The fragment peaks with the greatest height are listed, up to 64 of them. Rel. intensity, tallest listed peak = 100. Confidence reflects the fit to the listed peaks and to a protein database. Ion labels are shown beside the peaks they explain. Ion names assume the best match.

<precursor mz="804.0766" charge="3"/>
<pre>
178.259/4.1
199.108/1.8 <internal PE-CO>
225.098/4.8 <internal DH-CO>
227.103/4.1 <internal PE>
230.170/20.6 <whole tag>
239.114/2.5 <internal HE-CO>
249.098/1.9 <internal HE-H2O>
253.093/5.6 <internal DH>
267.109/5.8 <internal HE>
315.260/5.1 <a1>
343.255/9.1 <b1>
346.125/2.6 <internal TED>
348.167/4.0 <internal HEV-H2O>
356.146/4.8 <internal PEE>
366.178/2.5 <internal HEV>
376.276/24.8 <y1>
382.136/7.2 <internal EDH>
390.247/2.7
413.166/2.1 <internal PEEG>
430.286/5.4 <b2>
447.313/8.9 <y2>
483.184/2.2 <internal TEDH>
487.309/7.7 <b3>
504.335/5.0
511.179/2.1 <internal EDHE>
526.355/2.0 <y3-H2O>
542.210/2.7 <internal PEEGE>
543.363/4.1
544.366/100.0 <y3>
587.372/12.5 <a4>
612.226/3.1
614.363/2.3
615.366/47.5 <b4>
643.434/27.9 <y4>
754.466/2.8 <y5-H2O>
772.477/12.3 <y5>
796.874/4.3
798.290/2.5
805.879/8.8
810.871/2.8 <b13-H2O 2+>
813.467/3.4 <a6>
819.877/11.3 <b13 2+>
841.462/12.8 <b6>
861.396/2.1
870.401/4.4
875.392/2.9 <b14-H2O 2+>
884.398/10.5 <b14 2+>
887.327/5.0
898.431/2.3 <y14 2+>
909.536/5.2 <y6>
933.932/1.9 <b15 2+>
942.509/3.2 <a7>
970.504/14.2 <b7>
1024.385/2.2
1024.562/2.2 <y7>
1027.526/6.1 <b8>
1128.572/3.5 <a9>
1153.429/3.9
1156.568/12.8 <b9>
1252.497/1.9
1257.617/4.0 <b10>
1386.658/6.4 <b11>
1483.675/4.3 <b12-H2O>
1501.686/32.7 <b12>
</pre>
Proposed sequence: [TMT6plex]-LSGQPEEGETEDHEVPAK[TMT6plex] [0.99]
Modified residues: a TMT 6/10/11-plex tag on the N-terminus and a TMT 6/10/11-plex tag on K18 | Elemental formula: C97[13C]8H166N24[15N]2O38 | Monoisotopic mass: 2409.2065 Da | Precursor mass error: +0.6 ppm | Share of listed intensity explained: 90% | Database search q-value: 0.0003 | Protein match: Cell growth-regulating nucleolar protein (Lyar, G3GWE6) | Protein positions: 292-309 | Residues the ladder does not order: P5-E6

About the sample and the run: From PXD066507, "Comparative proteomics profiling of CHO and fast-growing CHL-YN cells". Origin (species): Cricetulus griseus. Recorded for this sample: tmt channels: CHO-K1-IgG cells, CHL-YN-IgG cells, lung tissue (triplicates); fraction: 23. The sample was digested using trypsin. Instrument and fragmentation method: Orbitrap Fusion Lumos, HCD.